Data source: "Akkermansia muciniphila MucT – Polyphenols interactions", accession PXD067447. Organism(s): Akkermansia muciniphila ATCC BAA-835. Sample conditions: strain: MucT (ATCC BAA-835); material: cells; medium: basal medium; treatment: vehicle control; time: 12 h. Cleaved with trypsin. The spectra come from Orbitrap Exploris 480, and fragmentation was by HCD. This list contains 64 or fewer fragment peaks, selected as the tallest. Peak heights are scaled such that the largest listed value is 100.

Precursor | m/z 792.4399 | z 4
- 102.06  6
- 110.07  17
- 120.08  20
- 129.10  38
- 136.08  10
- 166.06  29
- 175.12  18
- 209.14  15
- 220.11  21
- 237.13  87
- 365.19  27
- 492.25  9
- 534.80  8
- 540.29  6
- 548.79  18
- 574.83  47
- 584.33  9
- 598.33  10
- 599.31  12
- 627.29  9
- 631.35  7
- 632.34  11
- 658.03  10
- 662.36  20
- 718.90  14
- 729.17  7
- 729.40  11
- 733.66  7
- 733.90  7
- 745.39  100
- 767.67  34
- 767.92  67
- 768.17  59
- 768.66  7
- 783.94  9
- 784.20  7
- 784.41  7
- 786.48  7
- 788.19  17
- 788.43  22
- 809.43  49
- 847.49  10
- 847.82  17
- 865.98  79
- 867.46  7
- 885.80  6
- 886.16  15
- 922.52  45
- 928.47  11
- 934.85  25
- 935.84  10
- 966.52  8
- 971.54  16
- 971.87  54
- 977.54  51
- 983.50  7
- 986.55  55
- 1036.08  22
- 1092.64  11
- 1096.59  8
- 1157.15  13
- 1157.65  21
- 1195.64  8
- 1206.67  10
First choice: VHQFDKVELVQILKPEDSFRELEVLR (prob. 0.99)
Mods: none
Chemical formula: C144H232N38O42
Theoretical neutral mass: 3165.7186 Da
Mass error: +3.7 ppm
Protein: Serine--tRNA ligase (serS, B2UPP6)
Observed mass: 3165.730 Da
Labelled peaks: [(102.06, "imm E"), (110.07, "imm H"), (120.08, "imm F"), (175.12, "y_1"), (209.14, "a_2"), (237.13, "b_2"), (365.19, "b_3"), (492.25, "b_8^2+"), (548.79, "b_9^2+"), (574.83, "y_9^2+"), (598.33, "b_10^2+"), (627.29, "b_5"), (632.34, "y_10^2+"), (658.03, "y_16^3+"), (662.36, "b_11^2+"), (718.90, "b_12^2+"), (745.39, "y_12^2+"), (767.67, "y_25^4+"), (767.92, "y_25^4+ iso1"), (768.17, "y_25^4+ iso2"), (788.19, "precursor-17^4+"), (788.43, "precursor-17^4+ iso1"), (809.43, "y_13^2+"), (847.49, "y_21^3+"), (847.82, "y_21^3+ iso1"), (865.98, "y_14^2+"), (922.52, "y_15^2+"), (934.85, "y_23^3+"), (977.54, "y_24^3+"), (983.50, "b_8"), (986.55, "y_16^2+"), (1036.08, "y_17^2+"), (1096.59, "b_9"), (1157.15, "y_19^2+"), (1157.65, "y_19^2+ iso1"), (1195.64, "b_10"), (1206.67, "y_20^2+")]